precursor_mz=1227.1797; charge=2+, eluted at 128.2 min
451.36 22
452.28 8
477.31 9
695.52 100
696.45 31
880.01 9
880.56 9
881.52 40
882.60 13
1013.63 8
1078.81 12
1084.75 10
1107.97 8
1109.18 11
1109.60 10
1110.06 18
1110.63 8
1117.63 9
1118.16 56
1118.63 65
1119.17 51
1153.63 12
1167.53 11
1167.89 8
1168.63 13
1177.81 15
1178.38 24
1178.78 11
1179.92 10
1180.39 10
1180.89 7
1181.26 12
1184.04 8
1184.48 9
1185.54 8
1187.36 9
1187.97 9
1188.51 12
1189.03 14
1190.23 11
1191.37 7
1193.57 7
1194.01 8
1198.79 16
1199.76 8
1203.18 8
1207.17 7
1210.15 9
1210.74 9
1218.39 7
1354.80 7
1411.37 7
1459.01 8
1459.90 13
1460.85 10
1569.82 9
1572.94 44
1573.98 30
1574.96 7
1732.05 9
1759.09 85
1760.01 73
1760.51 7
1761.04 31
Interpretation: (itraq8)-FK(itraq8)EANNFLWPFK(itraq8)
ID confidence: 99%
Precursor mass error: -23.9 ppm
Observed mass: 2452.345 Da
Order not shown by the fragments: F1-K2, N6-F7, P10-F11
Peak annotations:
y1: 451.36
y3: 695.52
y4: 881.52
y10: 1569.82
b3: 1013.63
b4: 1084.75
b5: 1198.79
b7: 1459.90
b8: 1572.94
b9: 1759.09
precursor-H2O++: 1218.39
y3 iso1: 696.45
y4 iso1: 882.60
b5 iso1: 1199.76
b7 iso1: 1460.85
b8 iso1: 1573.98
b9 iso1: 1760.01

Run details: organism=Rattus norvegicus. Recorded for this sample: strain: Sprague Dawley; material: primary neonatal cardiomyocytes; treatment: anti-Flag immunoprecipitation; medium: DMEM/F12 with 10% fetal bovine serum; mixed conditions: 3 Flag-MEF2A transfected and 3 non-transfected control IPs. Digestion was done with trypsin. How were the spectra acquired? On Orbitrap Fusion, using CID. MS2 resolution: low (0.5 m/z tolerance).